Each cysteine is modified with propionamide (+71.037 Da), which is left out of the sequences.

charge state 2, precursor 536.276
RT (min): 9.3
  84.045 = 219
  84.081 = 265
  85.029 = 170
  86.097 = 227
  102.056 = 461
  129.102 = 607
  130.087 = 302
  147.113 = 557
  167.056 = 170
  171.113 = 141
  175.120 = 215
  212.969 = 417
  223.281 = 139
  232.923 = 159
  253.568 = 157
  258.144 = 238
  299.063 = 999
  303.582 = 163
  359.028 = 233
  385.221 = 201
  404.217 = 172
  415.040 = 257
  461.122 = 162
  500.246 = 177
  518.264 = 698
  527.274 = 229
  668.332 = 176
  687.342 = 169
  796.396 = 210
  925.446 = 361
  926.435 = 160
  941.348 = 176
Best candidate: RVEGPEGAEK
Chance of being right: 90%
Close rivals: n/a
Modified residues: none | Elemental formula: C44H74N14O17 | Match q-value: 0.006 | Protein: Paralemmin 3 (PALM3, A0A3Q1LZW1) | Residues: 409-418 | Species: Bos taurus | Order not shown by the fragments: R1-E3, G4-E6, G7-A8
Identified fragments: 147.113 y1, 404.217 y4, 687.342 y7, 385.221 b3, 668.332 b6, 796.396 b8, 925.446 b9, 129.102 y1-18, 130.087 y1-17, 258.144 y2-18, 527.274 p-18(2+), 84.045 imm(E-18), 84.081 imm(K-17), 102.056 imm(E)

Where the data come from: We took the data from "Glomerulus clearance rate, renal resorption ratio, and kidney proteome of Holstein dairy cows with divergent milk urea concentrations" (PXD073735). The sample was taken from Bos taurus. Recorded for this sample: strain: German Holstein; material: kidney cortex and medulla; medium: total mixed ration, 15% crude protein. The protease here was trypsin. Instrument of acquisition: Q Exactive HF.